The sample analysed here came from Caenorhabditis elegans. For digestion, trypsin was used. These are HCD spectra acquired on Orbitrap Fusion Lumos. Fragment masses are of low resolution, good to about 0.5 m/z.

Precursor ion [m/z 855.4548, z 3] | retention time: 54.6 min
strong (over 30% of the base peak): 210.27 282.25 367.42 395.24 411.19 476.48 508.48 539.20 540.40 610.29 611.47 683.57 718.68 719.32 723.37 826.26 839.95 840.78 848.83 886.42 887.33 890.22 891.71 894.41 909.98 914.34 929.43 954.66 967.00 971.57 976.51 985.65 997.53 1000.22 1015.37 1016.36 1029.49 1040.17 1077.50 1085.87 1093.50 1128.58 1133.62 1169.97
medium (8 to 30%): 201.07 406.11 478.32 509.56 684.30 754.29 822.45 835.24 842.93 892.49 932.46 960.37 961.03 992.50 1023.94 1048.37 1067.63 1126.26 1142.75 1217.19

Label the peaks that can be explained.
b3 = 282.25; b4 = 395.24; y3 = 411.19; b5 or y8^2 = 508.48; y4 = 539.20; y4 isotope = 540.40; y5 = 610.29; y5 isotope = 611.47; b13^2 = 683.57; y6 = 723.37; b16^2 = 839.95; y7 = 886.42; y8 = 1015.37; y18^2 = 1029.49; b20^2 = 1077.50; y19^2 = 1085.87; y9 = 1128.58

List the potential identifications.
APIILGSKLDVEEALEYLAKYDN (0.99)

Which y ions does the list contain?
y3, y4, y5, y6, y7, y8, y9, y18 and y19.